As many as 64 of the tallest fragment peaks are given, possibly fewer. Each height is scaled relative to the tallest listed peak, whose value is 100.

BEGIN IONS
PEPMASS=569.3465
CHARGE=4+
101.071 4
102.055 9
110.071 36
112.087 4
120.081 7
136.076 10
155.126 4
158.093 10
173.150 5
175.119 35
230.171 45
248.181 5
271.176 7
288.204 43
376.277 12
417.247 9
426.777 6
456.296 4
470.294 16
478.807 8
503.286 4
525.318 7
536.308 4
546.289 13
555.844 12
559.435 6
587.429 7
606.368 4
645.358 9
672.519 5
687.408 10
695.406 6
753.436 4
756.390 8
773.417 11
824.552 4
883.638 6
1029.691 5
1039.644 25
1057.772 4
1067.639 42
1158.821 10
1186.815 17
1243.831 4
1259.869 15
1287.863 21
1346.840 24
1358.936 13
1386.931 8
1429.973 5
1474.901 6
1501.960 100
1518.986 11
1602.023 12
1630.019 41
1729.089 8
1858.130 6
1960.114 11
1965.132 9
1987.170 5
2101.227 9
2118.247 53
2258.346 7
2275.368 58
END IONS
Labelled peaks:
175.119  y1
288.204  y2
417.247  y3
546.289  y4
645.358  y5
773.417  y6
587.429  b1
1057.772  b3
1186.815  b4
1287.863  b5
1386.931  b6
1501.960  b7
1630.019  b8
1729.089  b9
1858.130  b10
1987.170  b11
158.093  y1-NH3
271.176  y2-NH3
756.390  y6-NH3
559.435  a1
672.519  a2
1158.821  a4
1259.869  a5
1358.936  a6
1602.023  a8
101.071  immonium Q
102.055  immonium E
112.087  immonium R-NH3
230.171  tag ion
Candidate peptides: {"(+229.16)-K(+229.16)IK(+229.16)ETVDQVEELR": "99%"}
Chemical formula: C92[13C]12H179N22[15N]3O30
Calculated monoisotopic mass: 2273.3563 Da
Precursor error: +0.2 ppm
Bond coverage: 11 of 12
Source protein: Cytoplasmic dynein 1 heavy chain 1 (DYNC1H1, Q14204)
Location: 3207-3219
Taxon: Homo sapiens
Observed mass: 2273.357 Da
Order not fixed by the main ion series: I2-K3

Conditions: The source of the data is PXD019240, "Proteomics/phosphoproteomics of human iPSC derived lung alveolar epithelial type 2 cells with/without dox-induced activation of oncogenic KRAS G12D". The sample derives from Homo sapiens. Experimental condition: strain: iPSC line with NKX2-1 GFP and SFTPC tdTomato reporters; material: iPSC-derived alveolar epithelial type 2 cells; genotype: doxycycline-inducible KRAS G12D in AAVS1; extract: whole proteome; tmt mix: doxycycline vs vehicle. Protein digestion was performed with trypsin. Which instrument? Q Exactive HF-X. Multiply charged fragments may be listed at their singly charged m/z, since the data were charge-deconvoluted.